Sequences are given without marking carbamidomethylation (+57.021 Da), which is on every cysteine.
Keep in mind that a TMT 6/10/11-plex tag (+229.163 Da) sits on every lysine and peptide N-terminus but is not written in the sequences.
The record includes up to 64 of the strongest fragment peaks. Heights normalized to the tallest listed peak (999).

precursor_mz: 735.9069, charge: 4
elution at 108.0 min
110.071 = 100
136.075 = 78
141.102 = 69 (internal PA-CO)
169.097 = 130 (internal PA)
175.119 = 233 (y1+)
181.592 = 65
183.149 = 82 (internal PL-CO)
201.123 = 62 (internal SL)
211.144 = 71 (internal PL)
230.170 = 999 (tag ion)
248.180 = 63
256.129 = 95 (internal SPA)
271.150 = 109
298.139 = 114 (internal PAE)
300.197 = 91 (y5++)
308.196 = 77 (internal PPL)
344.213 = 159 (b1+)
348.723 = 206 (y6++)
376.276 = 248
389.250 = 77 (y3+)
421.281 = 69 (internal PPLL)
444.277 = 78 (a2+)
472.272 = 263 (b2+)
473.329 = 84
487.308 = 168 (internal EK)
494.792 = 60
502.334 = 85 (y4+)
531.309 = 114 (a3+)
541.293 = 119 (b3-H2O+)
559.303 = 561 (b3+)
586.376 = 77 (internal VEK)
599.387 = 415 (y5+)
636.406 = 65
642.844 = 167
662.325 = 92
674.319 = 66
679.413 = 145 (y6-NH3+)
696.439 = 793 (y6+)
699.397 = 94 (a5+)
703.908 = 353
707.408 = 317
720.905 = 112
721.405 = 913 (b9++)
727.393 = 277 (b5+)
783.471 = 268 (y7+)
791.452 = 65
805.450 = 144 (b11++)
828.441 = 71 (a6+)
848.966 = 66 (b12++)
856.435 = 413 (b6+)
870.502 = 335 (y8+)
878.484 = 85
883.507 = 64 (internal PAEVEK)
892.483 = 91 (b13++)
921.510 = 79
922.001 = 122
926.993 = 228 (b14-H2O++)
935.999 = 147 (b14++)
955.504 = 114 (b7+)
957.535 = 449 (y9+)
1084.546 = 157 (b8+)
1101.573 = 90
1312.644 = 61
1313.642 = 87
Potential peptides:
1. NQSPAEVEKPASSSLSSSPPLLTR - 99%
Modified residues: only the fixed ones
Formula: C121[13C]8H216N32[15N]2O43
Calculated monoisotopic mass: 2939.5970 Da
Precursor mass error: +0.5 ppm
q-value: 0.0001
Residues the ladder does not order: P4-A5, P10-A11, L22-T23

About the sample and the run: The analysed material came from Sus scrofa domesticus. Lung proteins extracted by boiling in SDS/NP-40 lysis buffer, BCA and in-gel quantitation, TMT 11-plex labelling, peptide fractionation, Orbitrap LC-MS with MS2, SPS-MS3 or RTS-MS3 acquisition. Sample details: material: lung tissue; tmt mix: control and hydrogen sulfide inhalation lung samples; fraction: fraction 4. Proteolytic enzyme: trypsin. Recorded with HCD fragmentation (instrument: Orbitrap Fusion Lumos).